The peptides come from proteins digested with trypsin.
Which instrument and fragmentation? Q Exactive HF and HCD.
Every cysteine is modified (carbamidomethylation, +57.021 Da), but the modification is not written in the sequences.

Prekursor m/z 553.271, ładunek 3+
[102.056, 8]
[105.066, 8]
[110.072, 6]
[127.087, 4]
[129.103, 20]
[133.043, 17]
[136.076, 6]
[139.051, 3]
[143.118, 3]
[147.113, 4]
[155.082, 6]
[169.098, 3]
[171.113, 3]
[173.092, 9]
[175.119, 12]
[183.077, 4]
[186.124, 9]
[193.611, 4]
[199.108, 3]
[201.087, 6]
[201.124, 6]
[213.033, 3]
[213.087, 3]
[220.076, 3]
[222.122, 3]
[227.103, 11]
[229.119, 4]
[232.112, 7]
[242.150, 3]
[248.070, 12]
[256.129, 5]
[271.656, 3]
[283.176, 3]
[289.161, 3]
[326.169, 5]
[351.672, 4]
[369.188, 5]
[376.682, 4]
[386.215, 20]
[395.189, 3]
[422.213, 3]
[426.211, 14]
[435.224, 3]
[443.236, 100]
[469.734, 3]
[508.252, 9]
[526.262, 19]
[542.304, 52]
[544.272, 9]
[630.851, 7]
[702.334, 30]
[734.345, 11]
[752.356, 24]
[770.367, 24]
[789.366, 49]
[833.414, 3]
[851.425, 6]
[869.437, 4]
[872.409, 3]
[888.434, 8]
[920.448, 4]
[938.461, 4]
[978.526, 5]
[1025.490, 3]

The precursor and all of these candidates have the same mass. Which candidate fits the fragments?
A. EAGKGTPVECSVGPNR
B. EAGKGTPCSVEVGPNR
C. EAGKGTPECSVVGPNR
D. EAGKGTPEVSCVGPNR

Selected: D, EAGKGTPEVSCVGPNR. Matched b and y ions stand at 14 for A, 10 for B, 12 for C and 18 for D.

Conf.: confident, 99%
Explained peaks: y4 443.236, y5 542.304, y7 789.366, y6 702.334, b8-H2O 752.356, b8 770.367, y3 386.215, b6-H2O 526.262, C(cam) immonium 133.043, y4-NH3 426.211, int(SC) 248.070, y1 175.119, int(PE) 227.103, int(GK) 186.124, b6 544.272, a2 173.092, y8 888.434, a1 102.056, b9-H2O 851.425, b2 201.087, int(GP) 155.082, int(EV-CO) 201.124, int(GTP) 256.129, y3-NH3 369.188, int(PEV) 326.169, b9 869.437, int(GP-CO) 127.087, y6^2 351.672, y3^2 193.611, b10-H2O 938.461, b2-H2O 183.077, b8-H2O^2 376.682, int(EV) 229.119, y2 289.161, int(SC-CO) 220.076, y4^2 222.122, int(TP-CO) 171.113, y7^2 395.189, b9^2 435.224, b10-H2O^2 469.734, y5^2 271.656, int(TP) 199.108